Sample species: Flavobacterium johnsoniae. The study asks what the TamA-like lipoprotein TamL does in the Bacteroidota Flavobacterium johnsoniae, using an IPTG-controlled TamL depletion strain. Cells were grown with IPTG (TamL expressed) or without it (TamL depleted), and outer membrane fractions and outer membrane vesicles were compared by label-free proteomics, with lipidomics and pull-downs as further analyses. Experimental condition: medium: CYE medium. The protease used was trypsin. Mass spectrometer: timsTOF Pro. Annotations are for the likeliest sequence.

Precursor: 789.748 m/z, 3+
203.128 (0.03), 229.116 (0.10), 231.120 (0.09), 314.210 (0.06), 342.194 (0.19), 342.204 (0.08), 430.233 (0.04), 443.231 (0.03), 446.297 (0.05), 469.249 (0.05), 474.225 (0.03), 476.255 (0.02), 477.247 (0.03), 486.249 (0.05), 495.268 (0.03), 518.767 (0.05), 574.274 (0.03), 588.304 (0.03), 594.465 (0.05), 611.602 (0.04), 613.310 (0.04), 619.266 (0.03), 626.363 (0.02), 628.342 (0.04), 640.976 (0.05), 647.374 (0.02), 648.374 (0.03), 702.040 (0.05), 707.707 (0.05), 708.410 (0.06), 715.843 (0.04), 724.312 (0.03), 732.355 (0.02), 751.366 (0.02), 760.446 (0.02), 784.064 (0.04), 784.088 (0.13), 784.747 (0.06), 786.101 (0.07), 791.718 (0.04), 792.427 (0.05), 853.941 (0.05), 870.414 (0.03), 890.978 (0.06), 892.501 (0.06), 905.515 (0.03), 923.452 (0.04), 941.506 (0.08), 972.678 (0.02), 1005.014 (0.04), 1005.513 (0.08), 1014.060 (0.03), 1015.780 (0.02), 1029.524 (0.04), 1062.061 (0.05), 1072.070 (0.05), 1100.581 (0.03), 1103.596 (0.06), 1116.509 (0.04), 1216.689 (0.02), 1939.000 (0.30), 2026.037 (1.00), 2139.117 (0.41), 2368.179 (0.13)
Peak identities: 446.30: y4 | 647.37: y6 +NS | 760.45: y7 +L | 1103.60: y10 +DDI | 1216.69: y11 +I | 708.41: y13++ +AK | 890.98: y16++ +YSD | 941.51: y17++ +T | 1939.00: y18 +G | 2026.04: y19 +S | 2139.12: y20 +I | 229.12: b2 +DL | 342.20: b3 +I | 486.25: b5 +SG | 1005.01: y19-NH3++ | 732.36: b7-H2O | 314.21: a3 | 784.06: precursor-NH3+++ | 1005.51: y19-NH3++ isotope
Call: DLISGTYSDAKIDDILNSVLSK
Assignment confidence: 0.99
Modifications: none
Intensity explained: 55%
Backbone bonds with an ion: 11 of 21
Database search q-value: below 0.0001
From protein: TonB-dependent receptor, plug (Fjoh_1438, A5FJZ8)
Taxon: Flavobacterium johnsoniae